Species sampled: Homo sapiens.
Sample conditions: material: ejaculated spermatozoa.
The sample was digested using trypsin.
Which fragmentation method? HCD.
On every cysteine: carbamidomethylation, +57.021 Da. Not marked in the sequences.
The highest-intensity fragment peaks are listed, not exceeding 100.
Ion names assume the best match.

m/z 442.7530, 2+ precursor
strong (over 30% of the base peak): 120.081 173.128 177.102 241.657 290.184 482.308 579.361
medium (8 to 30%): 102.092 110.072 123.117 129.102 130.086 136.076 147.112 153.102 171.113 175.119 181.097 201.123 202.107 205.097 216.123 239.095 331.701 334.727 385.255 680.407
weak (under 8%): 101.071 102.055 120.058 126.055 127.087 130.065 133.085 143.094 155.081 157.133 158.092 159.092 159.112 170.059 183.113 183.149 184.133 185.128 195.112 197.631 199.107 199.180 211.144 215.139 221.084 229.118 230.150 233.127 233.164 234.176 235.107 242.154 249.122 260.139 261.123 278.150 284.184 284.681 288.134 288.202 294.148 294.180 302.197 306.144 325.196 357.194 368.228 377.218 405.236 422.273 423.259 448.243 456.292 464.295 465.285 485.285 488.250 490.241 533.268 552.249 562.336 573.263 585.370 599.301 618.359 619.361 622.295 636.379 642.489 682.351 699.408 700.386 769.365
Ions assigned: 175.119 = y1 +R; 288.202 = y2 +L; 385.255 = y3 +P; 482.308 = y4 +P; 241.657 = y4^2; 579.361 = y5 +P; 290.184 = y5^2; 680.407 = y6 +T; 205.097 = b2 +GF; 306.144 = b3 +T; 158.092 = y1-NH3; 368.228 = y3-NH3; 464.295 = y4-H2O; 465.285 = y4-NH3; 562.336 = y5-NH3; 331.701 = y6-H2O^2; 405.236 = y7-H2O^2; 288.134 = b3-H2O; 177.102 = a2; 278.150 = a3; 171.113 = internal-TP-CO; 181.097 = internal-TP-H2O; 183.149 = internal-PL-CO; 195.112 = internal-PP; 199.107 = internal-TP; 211.144 = internal-PL; 249.122 = internal-FT; 120.081 = imm. F
Leading candidate: GFTPPPLR (confidence 0.99)
Share of listed intensity explained: 56% | Order taken from the database: G1-F2